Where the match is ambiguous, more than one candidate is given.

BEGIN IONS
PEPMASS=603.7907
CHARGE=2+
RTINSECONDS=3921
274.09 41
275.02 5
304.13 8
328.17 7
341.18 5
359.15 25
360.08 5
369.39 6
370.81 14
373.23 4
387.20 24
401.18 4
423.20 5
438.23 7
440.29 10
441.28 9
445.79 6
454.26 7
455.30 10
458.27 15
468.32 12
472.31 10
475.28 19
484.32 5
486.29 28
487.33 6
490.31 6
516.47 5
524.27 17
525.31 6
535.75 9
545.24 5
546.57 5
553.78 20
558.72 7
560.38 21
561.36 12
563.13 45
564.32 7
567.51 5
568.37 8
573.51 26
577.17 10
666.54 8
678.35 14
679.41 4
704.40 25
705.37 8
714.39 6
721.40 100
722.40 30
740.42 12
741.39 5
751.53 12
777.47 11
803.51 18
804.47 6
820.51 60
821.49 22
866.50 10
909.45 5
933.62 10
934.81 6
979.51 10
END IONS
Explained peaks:
- y2 +ER, 304.13
- y3 +K[Carbamyl], 475.28
- y5 +DM, 721.40
- y6 +V, 820.51
- y7 +I, 933.62
- b3 +TGD, 274.09
- b4 +I, 387.20
- b5 +V, 486.29
- b5-H2O, 468.32
- b7-H2O, 714.39
- a4, 359.15
- a7 or y5-NH3, 704.40
- b5 isotope, 487.33
- y5 isotope, 722.40
- y6 isotope, 821.49
- y7 isotope, 934.81
Ranking:
- TGDIVDMK[Carbamyl]ER (confidence 0.90)
PTMs: carbamylation on K8; Formula: C48H83N15O19S; Precursor mass error: -3.5 ppm; Order not fixed by the main ion series: T1-D3, D6-M7, E9-R10

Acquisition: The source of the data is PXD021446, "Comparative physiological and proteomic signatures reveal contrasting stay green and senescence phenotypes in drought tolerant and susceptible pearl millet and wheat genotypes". Organisms in this study: Triticum aestivum and [Pennisetum] glaucum subsp. monodii. Experimental condition: extract: total protein, SDS-PAGE pre-fractionated, in-gel tryptic digest. The protease here was trypsin. Acquisition: CID on LTQ Orbitrap Elite. Fragment m/z values are accurate only to about 0.5.